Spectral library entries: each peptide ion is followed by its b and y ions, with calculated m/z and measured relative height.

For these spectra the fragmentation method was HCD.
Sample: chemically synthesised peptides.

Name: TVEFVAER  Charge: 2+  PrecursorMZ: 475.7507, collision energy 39
Mz 175.119 ab 59 ion y1
Mz 201.123 ab 43 ion b2
Mz 304.162 ab 7 ion y2
Mz 330.166 ab 5 ion b3
Mz 375.199 ab 29 ion y3
Mz 474.267 ab 28 ion y4
Mz 621.336 ab 56 ion y5
Mz 750.378 ab 100 ion y6
Mz 849.446 ab 4 ion y7

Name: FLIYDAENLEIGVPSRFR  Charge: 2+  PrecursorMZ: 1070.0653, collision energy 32
Mz 175.119 ab 13 ion y1
Mz 261.160 ab 30 ion b2
Mz 322.187 ab 5 ion y2
Mz 374.244 ab 7 ion b3
Mz 478.288 ab 1 ion y3
Mz 537.307 ab 1 ion b4
Mz 587.341 ab 3 ion y10++
Mz 644.362 ab 18 ion y11++
Mz 652.334 ab 2 ion b5
Mz 662.373 ab 14 ion y5
Mz 708.883 ab 2 ion y12++
Mz 723.371 ab 1 ion b6
Mz 744.402 ab 100 ion y13++
Mz 761.442 ab 2 ion y6
Mz 801.915 ab 4 ion y14++
Mz 818.463 ab 6 ion y7
Mz 852.414 ab 2 ion b7
Mz 883.447 ab 7 ion y15++
Mz 931.547 ab 12 ion y8
Mz 939.989 ab 7 ion y16++
Mz 966.457 ab 3 ion b8
Mz 996.531 ab 4 ion y17++
Mz 1060.590 ab 6 ion y9
Mz 1079.541 ab 3 ion b9
Mz 1173.674 ab 2 ion y10
Mz 1208.583 ab 2 ion b10
Mz 1287.717 ab 3 ion y11
Mz 1416.759 ab 2 ion y12
Mz 1487.797 ab 2 ion y13
Mz 1602.823 ab 1 ion y14
Mz 1765.887 ab 2 ion y15
Mz 1878.971 ab 1 ion y16
Mz 1965.012 ab 1 ion b17

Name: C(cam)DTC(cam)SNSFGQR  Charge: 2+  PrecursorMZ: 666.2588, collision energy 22
Mz 175.119 ab 36 ion y1
Mz 276.065 ab 86 ion b2
Mz 360.199 ab 89 ion y3
Mz 377.113 ab 56 ion b3
Mz 507.267 ab 49 ion y4
Mz 528.730 ab 46 ion y9++
Mz 537.143 ab 27 ion b4
Mz 594.299 ab 41 ion y5
Mz 708.342 ab 56 ion y6
Mz 738.218 ab 12 ion b6
Mz 795.374 ab 96 ion y7
Mz 825.250 ab 9 ion b7
Mz 955.405 ab 83 ion y8
Mz 1056.453 ab 100 ion y9

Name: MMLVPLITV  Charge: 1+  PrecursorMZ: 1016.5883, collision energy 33
Mz 219.134 ab 12 ion y2
Mz 263.088 ab 100 ion b2
Mz 332.218 ab 13 ion y3
Mz 376.172 ab 78 ion b3
Mz 475.241 ab 5 ion b4
Mz 542.355 ab 30 ion y5
Mz 572.294 ab 5 ion b5

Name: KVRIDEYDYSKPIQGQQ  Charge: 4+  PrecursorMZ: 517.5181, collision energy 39
Mz 147.076 ab 100 ion y1
Mz 192.640 ab 1 ion b3++
Mz 228.171 ab 8 ion b2
Mz 306.695 ab 8 ion b5++
Mz 371.216 ab 11 ion b6++
Mz 384.272 ab 5 ion b3
Mz 452.748 ab 12 ion b7++
Mz 460.215 ab 1 ion y4
Mz 497.356 ab 3 ion b4
Mz 498.924 ab 4 ion b12+++
Mz 510.261 ab 48 ion b8++
Mz 536.619 ab 4 ion b13+++
Mz 579.305 ab 2 ion b14+++
Mz 591.793 ab 15 ion b9++
Mz 598.312 ab 1 ion b15+++
Mz 612.383 ab 22 ion b5
Mz 635.309 ab 10 ion b10++
Mz 670.352 ab 3 ion y6
Mz 699.357 ab 4 ion b11++
Mz 741.425 ab 21 ion b6
Mz 747.883 ab 6 ion b12++
Mz 804.425 ab 2 ion b13++
Mz 904.489 ab 8 ion b7
Mz 1019.516 ab 40 ion b8
Mz 1182.579 ab 6 ion b9
Mz 1269.611 ab 8 ion b10
Mz 1397.706 ab 2 ion b11

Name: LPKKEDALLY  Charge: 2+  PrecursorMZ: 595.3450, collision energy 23
Mz 182.081 ab 13 ion y1
Mz 211.144 ab 3 ion b2
Mz 295.165 ab 18 ion y2
Mz 391.724 ab 4 ion b7++
Mz 408.249 ab 1 ion y3
Mz 448.266 ab 31 ion b8++
Mz 490.277 ab 6 ion y8++
Mz 504.808 ab 100 ion b9++
Mz 538.803 ab 16 ion y9++
Mz 782.441 ab 5 ion b7
Mz 851.451 ab 2 ion y7
Mz 895.525 ab 32 ion b8
Mz 979.546 ab 4 ion y8
Mz 1008.609 ab 9 ion b9
Mz 1076.599 ab 3 ion y9

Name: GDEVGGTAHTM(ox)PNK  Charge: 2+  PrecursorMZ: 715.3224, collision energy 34
Mz 147.113 ab 7 ion y1
Mz 173.056 ab 52 ion b2
Mz 261.156 ab 9 ion y2
Mz 302.098 ab 100 ion b3
Mz 358.208 ab 41 ion y3
Mz 401.167 ab 9 ion b4
Mz 486.732 ab 6 ion y9++
Mz 505.244 ab 7 ion y4
Mz 515.243 ab 29 ion y10++
Mz 564.777 ab 23 ion y11++
Mz 606.292 ab 16 ion y5
Mz 629.298 ab 6 ion y12++
Mz 743.350 ab 16 ion y6
Mz 814.388 ab 12 ion y7
Mz 824.353 ab 7 ion b9
Mz 915.435 ab 6 ion y8
Mz 925.401 ab 6 ion b10
Mz 972.457 ab 16 ion y9
Mz 1029.478 ab 62 ion y10
Mz 1072.436 ab 9 ion b11
Mz 1128.547 ab 8 ion y11

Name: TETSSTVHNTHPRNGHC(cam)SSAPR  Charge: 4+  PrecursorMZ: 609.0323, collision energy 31
Mz 231.098 ab 26 ion b2
Mz 332.145 ab 2 ion b3
Mz 430.241 ab 2 ion y4
Mz 517.273 ab 2 ion y5
Mz 576.601 ab 10 ion y15+++
Mz 619.794 ab 12 ion y11++
Mz 643.307 ab 5 ion y17+++
Mz 672.317 ab 18 ion y18+++
Mz 677.304 ab 2 ion y6
Mz 688.323 ab 7 ion y12++
Mz 701.328 ab 27 ion y19+++
Mz 735.010 ab 100 ion y20+++
Mz 738.847 ab 5 ion y13++
Mz 778.025 ab 8 ion y21+++
Mz 795.869 ab 12 ion y14++
Mz 864.398 ab 11 ion y15++
Mz 913.932 ab 2 ion y16++
Mz 1007.972 ab 2 ion y18++

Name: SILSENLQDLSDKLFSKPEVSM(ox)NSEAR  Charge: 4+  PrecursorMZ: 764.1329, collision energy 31
Mz 175.119 ab 5 ion y1
Mz 201.123 ab 100 ion b2
Mz 246.156 ab 13 ion y2
Mz 314.207 ab 17 ion b3
Mz 375.199 ab 1 ion y3
Mz 401.239 ab 3 ion b4
Mz 405.674 ab 1 ion y7++
Mz 455.208 ab 1 ion y8++
Mz 462.231 ab 2 ion y4
Mz 530.282 ab 1 ion b5
Mz 568.256 ab 29 ion y10++
Mz 576.274 ab 4 ion y5
Mz 580.298 ab 1 ion y15+++
Mz 632.304 ab 6 ion y11++
Mz 644.325 ab 2 ion b6
Mz 647.651 ab 2 ion y17+++
Mz 675.820 ab 6 ion y12++
Mz 685.346 ab 4 ion y18+++
Mz 723.309 ab 2 ion y6
Mz 723.688 ab 3 ion y19+++
Mz 749.354 ab 7 ion y13++
Mz 757.409 ab 1 ion b7
Mz 766.374 ab 7 ion y20+++
Mz 804.069 ab 7 ion y21+++
Mz 805.896 ab 5 ion y14++
Mz 810.341 ab 9 ion y7
Mz 842.083 ab 10 ion y22+++
Mz 852.446 ab 1 ion b15++
Mz 864.767 ab 1 ion b23+++
Mz 869.943 ab 6 ion y15++
Mz 885.097 ab 11 ion y23+++
Mz 893.778 ab 3 ion b24+++
Mz 909.409 ab 6 ion y8
Mz 914.108 ab 32 ion y24+++
Mz 927.457 ab 3 ion y16++
Mz 951.803 ab 23 ion y25+++
Mz 970.973 ab 8 ion y17++
Mz 1027.515 ab 7 ion y18++
Mz 1038.452 ab 2 ion y9
Mz 1085.028 ab 15 ion y19++
Mz 1135.505 ab 32 ion y10
Mz 1149.057 ab 10 ion y20++
Mz 1205.600 ab 4 ion y21++
Mz 1262.621 ab 3 ion y22++
Mz 1263.600 ab 4 ion y11
Mz 1350.632 ab 2 ion y12
Mz 1497.700 ab 1 ion y13

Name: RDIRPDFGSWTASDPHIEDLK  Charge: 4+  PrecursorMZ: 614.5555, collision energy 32
Mz 147.113 ab 18 ion y1
Mz 260.197 ab 48 ion y2
Mz 271.164 ab 1 ion b4++
Mz 272.135 ab 14 ion b2
Mz 375.224 ab 2 ion y3
Mz 377.204 ab 14 ion b6++
Mz 377.708 ab 14 ion y6++
Mz 426.235 ab 45 ion y7++
Mz 450.738 ab 1 ion b7++
Mz 479.249 ab 1 ion b8++
Mz 483.748 ab 1 ion y8++
Mz 497.244 ab 1 ion b13+++
Mz 504.266 ab 4 ion y4
Mz 522.765 ab 4 ion b9++
Mz 527.264 ab 1 ion y9++
Mz 541.320 ab 2 ion b4
Mz 562.783 ab 1 ion y10++
Mz 613.624 ab 8 ion b16+++
Mz 615.804 ab 6 ion b10++
Mz 617.350 ab 13 ion y5
Mz 651.318 ab 2 ion b17+++
Mz 666.328 ab 6 ion b11++
Mz 701.847 ab 5 ion b12++
Mz 706.346 ab 1 ion y12++
Mz 732.675 ab 13 ion b19+++
Mz 745.363 ab 3 ion b13++
Mz 753.400 ab 2 ion b6
Mz 754.409 ab 8 ion y6
Mz 802.876 ab 100 ion b14++
Mz 851.462 ab 6 ion y7
Mz 851.907 ab 3 ion y15++
Mz 919.932 ab 1 ion b16++
Mz 1124.558 ab 1 ion y10

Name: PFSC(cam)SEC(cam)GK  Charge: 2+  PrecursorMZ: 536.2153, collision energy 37
Mz 147.113 ab 10 ion y1
Mz 204.134 ab 19 ion y2
Mz 245.128 ab 28 ion b2
Mz 332.160 ab 9 ion b3
Mz 364.165 ab 73 ion y3
Mz 370.639 ab 2 ion y6++
Mz 487.689 ab 1 ion y8++
Mz 492.191 ab 2 ion b4
Mz 493.208 ab 16 ion y4
Mz 579.223 ab 1 ion b5
Mz 580.240 ab 35 ion y5
Mz 708.266 ab 1 ion b6
Mz 740.270 ab 27 ion y6
Mz 827.302 ab 100 ion y7
Mz 974.371 ab 57 ion y8

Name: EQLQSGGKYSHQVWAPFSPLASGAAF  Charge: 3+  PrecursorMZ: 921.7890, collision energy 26
Mz 166.086 ab 34 ion y1
Mz 237.123 ab 50 ion y2
Mz 258.108 ab 18 ion b2
Mz 308.160 ab 5 ion y3
Mz 365.182 ab 4 ion y4
Mz 371.193 ab 8 ion b3
Mz 452.214 ab 14 ion y5
Mz 499.251 ab 5 ion b4
Mz 523.251 ab 6 ion y6
Mz 672.321 ab 37 ion b12++
Mz 721.855 ab 20 ion b13++
Mz 733.388 ab 21 ion y8
Mz 814.894 ab 17 ion b14++
Mz 820.420 ab 8 ion y9
Mz 828.421 ab 15 ion b8
Mz 843.425 ab 6 ion y16++
Mz 850.413 ab 88 ion b15++
Mz 898.939 ab 4 ion b16++
Mz 972.474 ab 38 ion b17++
Mz 991.484 ab 4 ion b9
Mz 1015.990 ab 100 ion b18++
Mz 1064.516 ab 17 ion b19++
Mz 1064.541 ab 17 ion y11
Mz 1121.058 ab 25 ion b20++
Mz 1135.578 ab 6 ion y12
Mz 1156.577 ab 19 ion b21++
Mz 1200.093 ab 5 ion b22++
Mz 1228.603 ab 11 ion b23++
Mz 1264.122 ab 14 ion b24++
Mz 1299.640 ab 4 ion b25++
Mz 1321.658 ab 3 ion y13
Mz 1442.702 ab 8 ion b13
Mz 1628.782 ab 3 ion b14
Mz 1699.819 ab 14 ion b15

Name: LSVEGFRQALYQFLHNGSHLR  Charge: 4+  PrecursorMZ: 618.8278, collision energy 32
Mz 175.119 ab 7 ion y1
Mz 201.123 ab 23 ion b2
Mz 410.712 ab 19 ion y7++
Mz 467.254 ab 9 ion y8++
Mz 569.315 ab 11 ion y5
Mz 682.026 ab 39 ion y17+++
Mz 683.350 ab 26 ion b18+++
Mz 683.358 ab 26 ion y6
Mz 686.349 ab 9 ion y11++
Mz 725.040 ab 56 ion y18+++
Mz 758.063 ab 67 ion y19+++
Mz 787.073 ab 100 ion y20+++
Mz 820.417 ab 35 ion y7
Mz 933.501 ab 8 ion y8
Mz 988.521 ab 10 ion b9
Mz 1080.570 ab 7 ion y9

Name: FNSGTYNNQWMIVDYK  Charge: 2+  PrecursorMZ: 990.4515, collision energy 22
Mz 147.113 ab 12 ion y1
Mz 262.119 ab 14 ion b2
Mz 310.176 ab 48 ion y2
Mz 349.151 ab 8 ion b3
Mz 425.203 ab 100 ion y3
Mz 507.220 ab 9 ion b5
Mz 524.271 ab 96 ion y4
Mz 637.356 ab 50 ion y5
Mz 768.396 ab 36 ion y6
Mz 859.896 ab 68 ion y14++
Mz 898.369 ab 9 ion b8
Mz 954.475 ab 39 ion y7
Mz 1026.427 ab 12 ion b9
Mz 1310.620 ab 37 ion y10
Mz 1473.683 ab 13 ion y11